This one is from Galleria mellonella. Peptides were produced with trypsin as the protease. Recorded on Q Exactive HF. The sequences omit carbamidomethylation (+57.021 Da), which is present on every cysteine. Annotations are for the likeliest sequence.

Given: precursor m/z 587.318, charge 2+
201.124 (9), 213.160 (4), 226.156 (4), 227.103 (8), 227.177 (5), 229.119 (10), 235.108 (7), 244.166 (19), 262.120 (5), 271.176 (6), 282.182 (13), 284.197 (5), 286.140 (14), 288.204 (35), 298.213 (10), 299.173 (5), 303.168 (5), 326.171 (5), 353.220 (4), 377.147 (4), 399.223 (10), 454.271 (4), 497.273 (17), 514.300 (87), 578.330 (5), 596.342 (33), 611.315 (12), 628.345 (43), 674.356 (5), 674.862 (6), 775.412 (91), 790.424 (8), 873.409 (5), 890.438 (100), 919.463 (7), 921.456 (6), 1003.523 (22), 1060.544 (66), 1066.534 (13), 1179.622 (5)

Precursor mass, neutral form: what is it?
1172.621 Da, found by subtracting 1.00728 from the m/z and multiplying the difference by 2.

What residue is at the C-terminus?
R (arginine).

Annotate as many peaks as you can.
{"201.124": "internal-LD-CO", "227.103": "internal-PE", "229.119": "internal-LD", "262.120": "internal-FN", "271.176": "y2-NH3", "284.197": "b3", "286.140": "internal-GLD", "288.204": "y2", "377.147": "internal-DFN", "399.223": "b4", "497.273": "y4-NH3", "514.300": "y4", "611.315": "y5-NH3", "628.345": "y5", "775.412": "y6", "873.409": "y7-NH3", "890.438": "y7", "1003.523": "y8", "1060.544": "y9"}

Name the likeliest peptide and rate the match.
LGLDFNPEIR (confident, 99%)

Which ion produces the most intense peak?
mz=890.438; ion=y7; description=the last 7 residues (DFNPEIR), charge 1+